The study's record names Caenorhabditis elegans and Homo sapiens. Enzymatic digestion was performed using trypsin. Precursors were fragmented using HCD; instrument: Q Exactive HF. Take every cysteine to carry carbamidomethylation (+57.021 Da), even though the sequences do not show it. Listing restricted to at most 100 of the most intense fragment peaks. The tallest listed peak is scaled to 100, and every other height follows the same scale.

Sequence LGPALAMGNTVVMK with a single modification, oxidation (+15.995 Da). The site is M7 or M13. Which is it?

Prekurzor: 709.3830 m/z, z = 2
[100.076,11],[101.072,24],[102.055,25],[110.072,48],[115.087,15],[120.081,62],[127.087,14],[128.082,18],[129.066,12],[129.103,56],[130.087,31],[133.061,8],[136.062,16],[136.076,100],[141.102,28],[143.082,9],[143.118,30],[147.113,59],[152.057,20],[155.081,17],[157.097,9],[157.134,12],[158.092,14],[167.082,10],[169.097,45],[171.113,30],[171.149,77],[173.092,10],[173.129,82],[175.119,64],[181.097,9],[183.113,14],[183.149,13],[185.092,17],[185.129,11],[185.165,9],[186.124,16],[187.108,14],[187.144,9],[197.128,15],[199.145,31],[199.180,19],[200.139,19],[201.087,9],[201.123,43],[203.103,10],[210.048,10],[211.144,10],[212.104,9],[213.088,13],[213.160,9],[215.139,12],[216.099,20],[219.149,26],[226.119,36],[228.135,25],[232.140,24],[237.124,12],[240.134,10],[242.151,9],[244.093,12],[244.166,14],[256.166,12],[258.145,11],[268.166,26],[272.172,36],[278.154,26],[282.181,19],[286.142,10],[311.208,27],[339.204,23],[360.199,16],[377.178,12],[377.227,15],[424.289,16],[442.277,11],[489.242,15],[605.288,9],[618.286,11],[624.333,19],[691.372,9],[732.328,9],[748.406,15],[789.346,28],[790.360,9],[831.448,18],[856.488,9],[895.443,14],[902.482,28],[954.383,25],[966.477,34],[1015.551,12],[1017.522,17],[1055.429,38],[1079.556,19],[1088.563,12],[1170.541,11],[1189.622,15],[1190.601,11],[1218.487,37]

Site assignment: M7 (LGPALAM[+15.9949]GNTVVMK). y2 at 278.154, y3 at 377.227 and y7 at 748.406 can be explained by M7 but not by M13.

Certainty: 99%
Ions assigned: 129.103 [y1-H2O] | 130.087 [y1-NH3] | 143.118 [a2] | 147.113 [y1] | 171.113 [b2] | 268.166 [b3] | 278.154 [y2] | 311.208 [a4] | 339.204 [b4] | 360.199 [y3-NH3] | 377.227 [y3] | 624.333 [y12^2] | 748.406 [y7] | 895.443 [y8] | 902.482 [y9-CH4SO] | 966.477 [y9] | 1079.556 [y10]
Probable co-eluting peptide: INTAGELIIDSDR, 2+, precursor 708.87. Ions: 175.119 [y1] | 228.135 [b2] | 377.178 [y3] | 605.288 [y5] | 1017.522 [y9] | 1088.563 [y10]